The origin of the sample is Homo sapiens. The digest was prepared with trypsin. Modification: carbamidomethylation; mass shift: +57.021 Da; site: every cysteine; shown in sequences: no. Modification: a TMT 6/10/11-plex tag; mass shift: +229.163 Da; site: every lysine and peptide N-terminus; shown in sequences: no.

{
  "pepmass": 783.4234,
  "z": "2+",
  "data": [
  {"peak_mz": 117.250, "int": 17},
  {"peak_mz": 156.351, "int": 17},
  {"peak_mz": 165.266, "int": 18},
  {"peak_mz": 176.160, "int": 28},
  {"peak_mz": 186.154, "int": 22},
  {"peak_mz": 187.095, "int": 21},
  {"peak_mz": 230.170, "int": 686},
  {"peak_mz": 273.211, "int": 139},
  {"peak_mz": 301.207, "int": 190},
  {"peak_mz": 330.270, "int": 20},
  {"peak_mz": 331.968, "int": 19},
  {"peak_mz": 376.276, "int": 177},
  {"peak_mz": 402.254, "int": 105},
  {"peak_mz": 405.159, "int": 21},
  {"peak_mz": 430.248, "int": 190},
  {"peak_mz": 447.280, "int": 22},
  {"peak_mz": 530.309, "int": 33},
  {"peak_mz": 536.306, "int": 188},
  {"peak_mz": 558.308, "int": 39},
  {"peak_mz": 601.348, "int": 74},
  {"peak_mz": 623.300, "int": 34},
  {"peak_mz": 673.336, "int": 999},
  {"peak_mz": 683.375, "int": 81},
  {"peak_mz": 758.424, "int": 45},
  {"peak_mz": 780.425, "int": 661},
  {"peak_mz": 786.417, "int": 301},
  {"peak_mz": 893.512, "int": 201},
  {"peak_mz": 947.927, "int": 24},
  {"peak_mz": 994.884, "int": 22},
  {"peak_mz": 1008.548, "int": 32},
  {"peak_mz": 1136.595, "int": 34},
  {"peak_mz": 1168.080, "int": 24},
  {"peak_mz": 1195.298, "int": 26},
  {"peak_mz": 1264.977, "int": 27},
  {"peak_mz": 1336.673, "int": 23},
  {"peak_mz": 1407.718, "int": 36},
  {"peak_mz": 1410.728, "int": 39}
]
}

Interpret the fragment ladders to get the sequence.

The precursor, m/z 783.4234 with charge state 2+, has neutral mass 1564.832 Da.

y ladder from the C-terminus, baseline water + proton = 19.018:
y1 376.276: +357.258 = K(+229.16)
y2 536.306: +160.030 = C(+57.02)
y3 683.375: +147.069 = F
y4 780.425: +97.050 = P
y5 893.512: +113.087 = L/I
y7 1136.595: +243.083 = perhaps D + Q, or E + N, or G + W (order unknown)
From the last y ion up to MH+: 429.24 = perhaps A + E, after taking off the terminal +229.16 (order unknown)

The b series goes from the N-terminus, and its starting value is a proton (1.007):
b1 301.207: +300.200 = A with the terminal +229.16
b2 430.248: +129.041 = E
b3 558.308: +128.060 = Q
b4 673.336: +115.028 = D
b5 786.417: +113.081 = L/I

The peptide in the match is AEQDLPFCK, at 1564.833 Da by calculation. Telling L from I takes more than these masses.

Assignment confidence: 99%
Matched peaks:
| m/z | ion |
|---|---|
| 376.276 | y1 +K |
| 536.306 | y2 +C |
| 683.375 | y3 +F |
| 780.425 | y4 +P |
| 893.512 | y5 +L |
| 1136.595 | y7 +QD |
| 301.207 | b1 +A |
| 430.248 | b2 +E |
| 558.308 | b3 +Q |
| 673.336 | b4 +D |
| 786.417 | b5 +L |
| 273.211 | a1 |
| 402.254 | a2 |
| 530.309 | a3 |
| 758.424 | a5 |
| 405.159 | int. PFC |
| 230.170 | whole tag |